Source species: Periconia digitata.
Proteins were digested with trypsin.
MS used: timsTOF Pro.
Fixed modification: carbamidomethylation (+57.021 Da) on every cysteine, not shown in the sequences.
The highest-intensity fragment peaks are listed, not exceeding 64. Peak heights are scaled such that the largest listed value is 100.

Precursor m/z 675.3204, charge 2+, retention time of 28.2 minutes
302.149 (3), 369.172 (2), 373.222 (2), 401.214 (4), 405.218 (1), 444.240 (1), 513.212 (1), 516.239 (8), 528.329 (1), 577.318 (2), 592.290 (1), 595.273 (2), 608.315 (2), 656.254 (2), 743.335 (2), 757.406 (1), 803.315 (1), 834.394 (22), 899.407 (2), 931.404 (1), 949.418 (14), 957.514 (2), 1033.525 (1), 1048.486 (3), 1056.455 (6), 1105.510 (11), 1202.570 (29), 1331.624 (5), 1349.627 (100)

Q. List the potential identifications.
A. FPGVDPENAEFK
Confidence: confident
Other possibilities: none

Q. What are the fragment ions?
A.
- parent, 1349.627
- y11, 1202.570
- y7, 834.394
- y8, 949.418
- y10, 1105.510
- b5, 516.239
- b10, 1056.455
- b4, 401.214
- b3, 302.149
- y9, 1048.486
- y6 2+, 369.172
- a4, 373.222
- b6-H2O, 595.273
- y3-H2O, 405.218
- y8-H2O, 931.404

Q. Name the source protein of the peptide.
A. Major facilitator superfamily (MFS) profile domain-containing protein (PDIGIT_LOCUS12021, A0A9W4XSC8), residues 70 to 81.

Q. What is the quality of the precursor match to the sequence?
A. Calculation gives m/z 675.3222, hence an error of -2.7 ppm.